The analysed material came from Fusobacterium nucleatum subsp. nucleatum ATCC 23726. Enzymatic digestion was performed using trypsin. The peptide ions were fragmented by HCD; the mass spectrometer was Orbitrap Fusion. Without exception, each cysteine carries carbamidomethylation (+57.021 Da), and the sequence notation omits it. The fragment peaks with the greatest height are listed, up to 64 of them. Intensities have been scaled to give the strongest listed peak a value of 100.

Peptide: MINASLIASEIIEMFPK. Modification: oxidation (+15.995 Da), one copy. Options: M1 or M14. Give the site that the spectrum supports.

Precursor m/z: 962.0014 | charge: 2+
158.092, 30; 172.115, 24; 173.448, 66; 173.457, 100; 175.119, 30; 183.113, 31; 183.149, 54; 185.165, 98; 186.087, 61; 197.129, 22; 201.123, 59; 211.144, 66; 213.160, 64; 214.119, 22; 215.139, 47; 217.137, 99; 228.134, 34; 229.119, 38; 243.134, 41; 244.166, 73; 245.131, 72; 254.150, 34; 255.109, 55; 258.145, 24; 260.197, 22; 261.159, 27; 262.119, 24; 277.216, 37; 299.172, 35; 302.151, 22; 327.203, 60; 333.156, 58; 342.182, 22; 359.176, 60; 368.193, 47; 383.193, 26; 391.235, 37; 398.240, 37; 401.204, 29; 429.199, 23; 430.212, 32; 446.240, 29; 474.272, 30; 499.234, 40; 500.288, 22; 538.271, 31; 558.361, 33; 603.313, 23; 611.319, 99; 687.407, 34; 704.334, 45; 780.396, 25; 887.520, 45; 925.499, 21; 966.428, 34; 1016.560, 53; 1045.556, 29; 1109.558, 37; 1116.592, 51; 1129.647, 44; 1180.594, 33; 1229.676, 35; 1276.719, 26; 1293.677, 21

Site assignment: M14 (MINASLIASEIIEM[Oxidation]FPK). Looking at b2 at 245.131, b3 at 359.176 and y9 at 1109.558, the match is with M14, not with M1.

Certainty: 0.99
Fragment ions:
* 217.137 = a2
* 244.166 = y2
* 245.131 = b2
* 299.172 = internal-INA
* 359.176 = b3
* 391.235 = y3
* 401.204 = internal-IASE
* 430.212 = b4
* 474.272 = y4-CH4SO
* 499.234 = b5-H2O
* 538.271 = y4
* 603.313 = y5-CH4SO
* 780.396 = y6
* 1045.556 = y9-CH4SO
* 1109.558 = y9
* 1116.592 = y10-CH4SO
* 1180.594 = y10
* 1229.676 = y11-CH4SO
* 1293.677 = y11